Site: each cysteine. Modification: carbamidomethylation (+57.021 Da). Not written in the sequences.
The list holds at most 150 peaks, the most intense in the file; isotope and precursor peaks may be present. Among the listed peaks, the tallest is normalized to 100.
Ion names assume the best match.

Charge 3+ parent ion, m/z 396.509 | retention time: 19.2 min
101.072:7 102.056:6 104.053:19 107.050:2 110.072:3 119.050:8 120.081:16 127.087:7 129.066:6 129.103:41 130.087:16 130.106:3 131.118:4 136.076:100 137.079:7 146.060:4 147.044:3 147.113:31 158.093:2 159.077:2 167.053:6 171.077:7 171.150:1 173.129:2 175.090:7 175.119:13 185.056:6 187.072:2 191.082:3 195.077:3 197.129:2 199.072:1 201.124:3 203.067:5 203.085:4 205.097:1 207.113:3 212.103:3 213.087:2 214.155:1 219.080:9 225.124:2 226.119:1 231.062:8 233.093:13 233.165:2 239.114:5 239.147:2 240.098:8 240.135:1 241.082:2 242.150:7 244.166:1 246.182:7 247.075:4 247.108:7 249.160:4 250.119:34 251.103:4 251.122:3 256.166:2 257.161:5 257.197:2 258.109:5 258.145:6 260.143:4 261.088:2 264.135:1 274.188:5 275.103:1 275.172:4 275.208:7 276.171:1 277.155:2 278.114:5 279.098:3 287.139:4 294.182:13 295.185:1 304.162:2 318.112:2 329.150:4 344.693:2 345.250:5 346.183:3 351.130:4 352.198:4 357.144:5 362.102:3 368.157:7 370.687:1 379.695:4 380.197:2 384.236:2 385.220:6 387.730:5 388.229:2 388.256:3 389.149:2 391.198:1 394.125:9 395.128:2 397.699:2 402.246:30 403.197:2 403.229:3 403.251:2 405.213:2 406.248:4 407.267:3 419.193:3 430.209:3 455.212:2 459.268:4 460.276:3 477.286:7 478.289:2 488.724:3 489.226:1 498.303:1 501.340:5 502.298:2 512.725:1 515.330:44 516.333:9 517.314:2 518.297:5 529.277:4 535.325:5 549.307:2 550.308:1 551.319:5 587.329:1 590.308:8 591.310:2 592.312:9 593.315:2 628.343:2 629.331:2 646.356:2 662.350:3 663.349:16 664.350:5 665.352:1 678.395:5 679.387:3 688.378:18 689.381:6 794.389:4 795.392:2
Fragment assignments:
147.11	y1
275.21	y2
406.25	y3
477.29	y4
239.15	y4(2+)
592.31	y5
663.35	y6
794.39	y7
455.21	y8(2+)
512.73	y9(2+)
279.10	b2
394.13	b3
129.10	y1-H2O
130.09	y1-NH3
257.20	y2-H2O
261.09	b2-H2O
251.10	a2
258.11	internal ADA
318.11	internal DMA
362.10	internal DDM
389.15	internal MADA
104.05	Imm-M
136.08	Imm-Y
130.11	y1-H2O 13C
137.08	Imm-Y 13C
395.13	b3 13C
478.29	y4 13C
593.32	y5 13C
664.35	y6 13C
665.35	y6 13C2
795.39	y7 13C
Interpretation: YDDMADAMKK (very high, 99%)
PTMs: none
Calculated mass: 1186.4998 Da
Bond coverage: 9 of 9
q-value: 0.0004
Source protein: 14-3-3-like protein 2 (LOC116286467, A0A6P8H7Y1)

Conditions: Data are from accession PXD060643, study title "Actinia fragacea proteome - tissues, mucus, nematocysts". The sample was taken from Actinia fragacea. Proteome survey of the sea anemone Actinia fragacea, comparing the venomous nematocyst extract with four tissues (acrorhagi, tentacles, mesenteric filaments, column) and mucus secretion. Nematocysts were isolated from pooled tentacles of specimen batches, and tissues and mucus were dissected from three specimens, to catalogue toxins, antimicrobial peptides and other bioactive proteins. Enzyme: trypsin. For these measurements the instrument was Q Exactive HF and fragmentation was done by HCD.